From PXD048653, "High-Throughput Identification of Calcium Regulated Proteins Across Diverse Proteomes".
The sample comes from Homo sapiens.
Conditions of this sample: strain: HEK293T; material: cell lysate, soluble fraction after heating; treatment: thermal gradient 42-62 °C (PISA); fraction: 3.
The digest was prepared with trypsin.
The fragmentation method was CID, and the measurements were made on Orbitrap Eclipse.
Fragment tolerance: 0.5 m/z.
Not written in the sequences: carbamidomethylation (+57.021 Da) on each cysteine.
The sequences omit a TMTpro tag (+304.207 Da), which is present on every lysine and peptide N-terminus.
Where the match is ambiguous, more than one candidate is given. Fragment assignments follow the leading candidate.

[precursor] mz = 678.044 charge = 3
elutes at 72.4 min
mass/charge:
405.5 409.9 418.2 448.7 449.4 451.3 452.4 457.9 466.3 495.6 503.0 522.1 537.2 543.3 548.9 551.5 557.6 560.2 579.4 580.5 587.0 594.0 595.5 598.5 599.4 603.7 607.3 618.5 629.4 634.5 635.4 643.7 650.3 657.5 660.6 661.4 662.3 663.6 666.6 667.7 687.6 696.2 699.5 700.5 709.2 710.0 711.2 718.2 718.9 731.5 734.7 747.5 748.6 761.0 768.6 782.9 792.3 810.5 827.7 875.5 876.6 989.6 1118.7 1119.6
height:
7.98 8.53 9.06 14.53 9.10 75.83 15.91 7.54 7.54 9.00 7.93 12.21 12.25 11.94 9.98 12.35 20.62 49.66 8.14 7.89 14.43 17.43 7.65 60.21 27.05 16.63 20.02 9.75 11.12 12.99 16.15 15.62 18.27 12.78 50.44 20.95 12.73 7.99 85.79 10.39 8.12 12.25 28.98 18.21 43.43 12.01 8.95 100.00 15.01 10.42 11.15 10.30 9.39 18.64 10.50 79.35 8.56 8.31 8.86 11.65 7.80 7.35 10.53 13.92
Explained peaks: y1 at 451.3, y2 at 598.5, y3 at 699.5, y4 at 827.7, y5++ at 457.9, y7++ at 579.4, y8++ at 643.7, b1 at 418.2, b3 at 618.5, b4 at 747.5, b5 at 875.5, b6 at 989.6, b6++ at 495.6, b7 at 1118.7, b7++ at 560.2, b10++ at 718.2, y4-NH3 at 810.5, b10-H2O++ at 709.2, y1 M+1 at 452.4, y2 M+1 at 599.4, b5 M+1 at 876.6
Candidates, best first:
1) ISLEQNESQTFK: 99%
Modifications: only the fixed ones
Chemical formula: C77[13C]14H148N18[15N]4O29
Cleavages seen: 10 of 11
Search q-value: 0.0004
Protein: Kinesin-like protein KIF13A (KIF13A, Q9H1H9)
Location: 133-144
Measured neutral mass: 2031.110 Da